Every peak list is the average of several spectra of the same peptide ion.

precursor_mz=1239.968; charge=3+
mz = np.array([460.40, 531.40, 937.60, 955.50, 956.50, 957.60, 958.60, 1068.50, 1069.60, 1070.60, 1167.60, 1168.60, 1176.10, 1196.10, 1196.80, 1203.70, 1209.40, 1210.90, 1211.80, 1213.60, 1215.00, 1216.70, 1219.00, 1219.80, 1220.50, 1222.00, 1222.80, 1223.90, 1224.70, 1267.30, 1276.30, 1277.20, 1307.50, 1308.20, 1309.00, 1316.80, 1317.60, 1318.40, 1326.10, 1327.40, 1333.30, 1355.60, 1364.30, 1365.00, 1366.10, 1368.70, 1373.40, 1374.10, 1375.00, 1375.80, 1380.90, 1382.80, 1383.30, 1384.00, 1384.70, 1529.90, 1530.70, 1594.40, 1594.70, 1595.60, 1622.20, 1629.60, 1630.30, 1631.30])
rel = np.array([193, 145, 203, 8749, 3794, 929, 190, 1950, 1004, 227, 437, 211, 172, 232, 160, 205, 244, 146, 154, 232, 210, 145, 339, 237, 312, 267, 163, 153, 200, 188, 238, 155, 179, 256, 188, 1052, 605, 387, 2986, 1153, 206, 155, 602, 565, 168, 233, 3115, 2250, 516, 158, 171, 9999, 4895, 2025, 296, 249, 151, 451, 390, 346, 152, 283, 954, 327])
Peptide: VTASLAQSRGELLSSLDSFLDC(cam)SLVLPPTEAPSEK
Probability correct: 90%
Close rivals: n/a
PTMs: carbamidomethylation on C22; Formula: C161H265N41O57S; Intensity explained: 48%; Cleavages seen: 8 of 34; Protein: Band 3 anion transport protein (Slc4a1, P23562); Taxon: Rattus norvegicus; Residues whose order the peaks leave open: V1-G10, E11-L12, L13-L24, P27-T29, P32-K35
Fragment ions: 955.50 y9 | 956.50 y9 13C | 1068.50 y10 | 1069.60 y10 13C | 1167.60 y11 | 1168.60 y11 13C | 1213.60 b12 | 1276.30 b24++ | 1316.80 b25-H2O++ | 1326.10 b25++ | 1373.40 b26-H2O++ | 1374.10 y25++ | 1529.90 b29++ | 1594.40 b30++ | 1630.30 b31++

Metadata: The material is from Rattus norvegicus. Fragmentation by CID. Fragment tolerance: 0.5 m/z.